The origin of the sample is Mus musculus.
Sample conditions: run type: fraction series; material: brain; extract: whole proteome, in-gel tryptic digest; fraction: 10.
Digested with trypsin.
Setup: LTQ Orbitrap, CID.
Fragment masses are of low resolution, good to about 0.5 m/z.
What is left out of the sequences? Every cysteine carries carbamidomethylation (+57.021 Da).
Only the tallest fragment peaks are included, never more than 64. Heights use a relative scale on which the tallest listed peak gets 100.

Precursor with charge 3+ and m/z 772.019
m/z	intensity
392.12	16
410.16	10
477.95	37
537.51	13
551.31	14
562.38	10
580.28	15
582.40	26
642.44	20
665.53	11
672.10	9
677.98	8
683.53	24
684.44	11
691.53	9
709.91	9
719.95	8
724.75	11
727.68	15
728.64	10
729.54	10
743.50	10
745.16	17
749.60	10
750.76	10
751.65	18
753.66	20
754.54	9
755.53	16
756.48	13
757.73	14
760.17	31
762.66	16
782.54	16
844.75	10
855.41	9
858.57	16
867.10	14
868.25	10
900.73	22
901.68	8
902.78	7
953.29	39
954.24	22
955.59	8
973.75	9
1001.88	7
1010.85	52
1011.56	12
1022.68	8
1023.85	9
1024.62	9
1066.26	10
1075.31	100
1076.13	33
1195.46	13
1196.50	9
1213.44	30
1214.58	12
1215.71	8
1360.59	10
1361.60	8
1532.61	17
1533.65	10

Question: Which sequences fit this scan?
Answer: VKPSAVTVGDFPEEDYGLDEM[+15.9949] 0.99

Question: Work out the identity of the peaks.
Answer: 1075.31 is b20++; 1010.85 is b19++; 953.29 is b18++; 477.95 is b10++; 1213.44 is y10+; 582.40 is b6+; 683.53 is b7+; 1532.61 is y13+; 392.12 is y3-H2O+ or b8++; 782.54 is b8+; 580.28 is y5+; 551.31 is b11++; 1195.46 is y10-H2O+; 1214.58 is y10+ iso1; 684.44 is b7+ iso1; 665.53 is b7-H2O+; 1360.59 is y11+; 1066.26 is b20-H2O++; 410.16 is y3+; 1533.65 is y13+ iso1; 1196.50 is y10-H2O+ iso1; 719.95 is b14-H2O++; 1361.60 is y11+ iso1

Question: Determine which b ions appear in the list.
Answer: b6, b7, b8, b10, b11, b18, b19 and b20.

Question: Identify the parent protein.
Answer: Tubulin-folding cofactor B (Tbcb, Q9D1E6), residues 224 to 244.